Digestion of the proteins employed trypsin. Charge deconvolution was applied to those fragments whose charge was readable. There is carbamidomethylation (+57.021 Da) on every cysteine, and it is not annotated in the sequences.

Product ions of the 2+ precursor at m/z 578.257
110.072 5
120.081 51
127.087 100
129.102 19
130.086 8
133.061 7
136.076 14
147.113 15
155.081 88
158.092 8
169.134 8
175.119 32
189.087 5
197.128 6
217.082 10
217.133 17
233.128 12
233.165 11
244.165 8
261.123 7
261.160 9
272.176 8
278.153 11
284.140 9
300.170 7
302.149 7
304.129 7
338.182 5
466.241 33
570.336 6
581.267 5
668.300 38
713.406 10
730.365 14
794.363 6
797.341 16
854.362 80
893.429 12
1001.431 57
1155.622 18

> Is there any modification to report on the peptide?
No, none to report.

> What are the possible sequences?
GPFGESDQYR
ID confidence: high, 99%

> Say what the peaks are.
* 127.087 = a2
* 155.081 = b2
* 854.362 = y7
* 1001.431 = y8
* 120.081 = imm F
* 668.300 = y5
* 466.241 = y3
* 175.119 = y1
* 797.341 = y6
* 136.076 = imm Y
* 217.082 = internal ES
* 284.140 = b3-H2O
* 158.092 = y1-NH3
* 302.149 = b3
* 581.267 = y4
* 338.182 = y2
* 189.087 = internal ES-CO